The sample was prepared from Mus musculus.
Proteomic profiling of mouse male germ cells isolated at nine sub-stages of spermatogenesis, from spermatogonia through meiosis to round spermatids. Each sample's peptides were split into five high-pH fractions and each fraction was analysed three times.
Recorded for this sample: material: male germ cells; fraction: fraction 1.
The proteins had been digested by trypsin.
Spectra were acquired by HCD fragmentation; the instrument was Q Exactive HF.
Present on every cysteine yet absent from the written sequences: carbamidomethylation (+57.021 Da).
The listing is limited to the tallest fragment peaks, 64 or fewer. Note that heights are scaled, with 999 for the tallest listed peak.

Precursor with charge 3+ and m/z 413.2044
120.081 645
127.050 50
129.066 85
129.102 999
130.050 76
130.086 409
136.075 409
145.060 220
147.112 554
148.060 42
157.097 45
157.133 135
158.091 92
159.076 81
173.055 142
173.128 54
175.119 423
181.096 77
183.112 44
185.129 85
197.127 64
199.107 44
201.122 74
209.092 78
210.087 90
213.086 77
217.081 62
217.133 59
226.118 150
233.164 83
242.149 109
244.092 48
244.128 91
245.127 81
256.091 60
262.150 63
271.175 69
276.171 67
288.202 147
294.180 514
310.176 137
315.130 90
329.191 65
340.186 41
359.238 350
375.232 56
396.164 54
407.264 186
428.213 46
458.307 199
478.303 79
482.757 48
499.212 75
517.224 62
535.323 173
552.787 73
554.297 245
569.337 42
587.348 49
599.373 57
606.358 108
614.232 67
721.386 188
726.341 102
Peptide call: N[Deamidated]GTDKDAGALFK (98%)
Chemical formula: C53H84N14O20; Calculated mass: 1236.5986 Da; Precursor mass error: -5.9 ppm; Explained intensity: 52%; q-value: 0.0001; From protein: Caspase-7 (Casp7, P97864); Species: Mus musculus; Order not shown by the fragments: N1-G2, D4-K5
Peak labels: 120.081 -> Imm-F, 129.102 -> y1-H2O+, 130.086 -> y1-NH3+, 145.060 -> a2+, 147.112 -> y1+, 173.055 -> b2+, 242.149 -> int GAL, 244.092 -> int DAG, 256.091 -> b3-H2O+, 276.171 -> y2-H2O+, 294.180 -> y2+, 315.130 -> int DAGA, 407.264 -> y3+, 478.303 -> y4+, 482.757 -> y9++, 499.212 -> b5-H2O+, 517.224 -> b5+, 535.323 -> y5+, 552.787 -> y11-H2O++, 606.358 -> y6+, 721.386 -> y7+